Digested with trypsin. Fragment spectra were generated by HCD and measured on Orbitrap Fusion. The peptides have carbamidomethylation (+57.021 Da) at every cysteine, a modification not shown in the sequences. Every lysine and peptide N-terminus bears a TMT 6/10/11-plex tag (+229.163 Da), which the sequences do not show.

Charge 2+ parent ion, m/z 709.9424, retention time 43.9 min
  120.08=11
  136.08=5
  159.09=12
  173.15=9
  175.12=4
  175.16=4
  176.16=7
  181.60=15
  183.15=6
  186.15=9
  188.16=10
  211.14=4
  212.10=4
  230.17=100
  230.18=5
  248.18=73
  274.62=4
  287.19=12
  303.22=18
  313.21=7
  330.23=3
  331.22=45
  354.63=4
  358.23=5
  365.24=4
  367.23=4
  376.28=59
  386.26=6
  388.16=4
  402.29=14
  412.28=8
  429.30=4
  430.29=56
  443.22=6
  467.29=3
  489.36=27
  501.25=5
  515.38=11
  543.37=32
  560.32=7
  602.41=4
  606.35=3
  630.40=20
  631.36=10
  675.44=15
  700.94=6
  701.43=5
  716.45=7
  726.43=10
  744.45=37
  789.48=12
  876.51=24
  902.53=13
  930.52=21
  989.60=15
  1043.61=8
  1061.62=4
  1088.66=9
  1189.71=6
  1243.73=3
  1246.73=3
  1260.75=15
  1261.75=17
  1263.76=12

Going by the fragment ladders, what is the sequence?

Precursor at m/z 709.9424 and 2+, hence neutral mass 1417.870 Da.

The y ions, taken from the C-terminus, build up from water plus a proton (19.018):
y1 376.28: +357.26 = K(+229.16)
y2 489.36: +113.08 = L/I
y3 675.44: +186.08 = W
y4 789.48: +114.04 = N
y5 876.51: +87.03 = S
y6 989.60: +113.09 = L/I
y7 1088.66: +99.06 = V
Step from the last y ion to MH+: 330.22 = T with the terminal +229.16

b ions in order from the N-terminus, measured from a proton (1.007):
b1 331.22: +330.21 = T with the terminal +229.16
b2 430.29: +99.07 = V
b3 543.37: +113.08 = L/I
b4 630.40: +87.03 = S
b5 744.45: +114.05 = N
b6 930.52: +186.07 = W
b7 1043.61: +113.09 = L/I
Delta (MH+ - H2O - last b): 357.26 = K(+229.16)

It matches TVISNWIK, which is 1417.870 Da by calculation. The masses do not tell L from I, so that choice is not read from the ladders.

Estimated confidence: 99%
Interpreted peaks: y1 376.28, y2 489.36, y3 675.44, y4 789.48, y5 876.51, y6 989.60, y7 1088.66, b1 331.22, b2 430.29, b3 543.37, b4 630.40, b5 744.45, b6 930.52, b7 1043.61, b2-H2O 412.28, b5-H2O 726.43, a1 303.22, a2 402.29, a3 515.38, a4 602.41, a5 716.45, a6 902.53, p-H2O++ 700.94, p-NH3++ 701.43, int. SNW 388.16, int. ISNW 501.25, imm W 159.09, cleaved tag 230.17